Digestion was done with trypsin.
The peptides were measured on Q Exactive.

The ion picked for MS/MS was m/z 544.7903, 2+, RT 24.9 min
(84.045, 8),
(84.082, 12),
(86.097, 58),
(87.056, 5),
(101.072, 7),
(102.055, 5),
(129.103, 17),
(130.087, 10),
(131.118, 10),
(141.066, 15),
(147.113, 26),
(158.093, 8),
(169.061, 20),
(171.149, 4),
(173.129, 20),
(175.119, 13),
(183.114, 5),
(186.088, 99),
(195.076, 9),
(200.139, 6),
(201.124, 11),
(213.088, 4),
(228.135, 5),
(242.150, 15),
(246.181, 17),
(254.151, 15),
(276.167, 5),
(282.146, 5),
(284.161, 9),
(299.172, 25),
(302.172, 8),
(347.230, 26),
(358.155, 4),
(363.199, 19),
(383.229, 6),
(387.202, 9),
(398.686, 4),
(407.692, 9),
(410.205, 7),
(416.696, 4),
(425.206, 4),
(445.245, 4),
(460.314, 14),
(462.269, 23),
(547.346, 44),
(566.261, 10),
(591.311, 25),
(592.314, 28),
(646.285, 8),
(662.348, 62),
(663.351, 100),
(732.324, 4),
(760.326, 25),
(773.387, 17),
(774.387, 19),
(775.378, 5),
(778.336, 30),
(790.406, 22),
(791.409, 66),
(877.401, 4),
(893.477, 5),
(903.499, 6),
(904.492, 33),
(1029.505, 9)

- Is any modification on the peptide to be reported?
  No, none to report.

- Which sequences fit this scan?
  ANLQAEVSTR
Confidence: 0.99

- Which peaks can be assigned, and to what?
  imm E-H2O: 84.045
imm L/I: 86.097
imm N: 87.056
imm Q: 101.072
imm E: 102.055
a2: 158.093
b2-NH3: 169.061
y1: 175.119
b2: 186.088
y2: 276.167
b3-NH3: 282.146
b3: 299.172
y3: 363.199
b4-NH3: 410.205
y4-NH3: 445.245
y4: 462.269
y5: 591.311
y6: 662.348
y7-NH3: 773.387
y7: 790.406
y8: 903.499

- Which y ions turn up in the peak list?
  y1, y2, y3, y4, y5, y6, y7 and y8.

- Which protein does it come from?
  Flagellin (fliC, Q6VR33, Burkholderia cepacia), residues 70 to 79.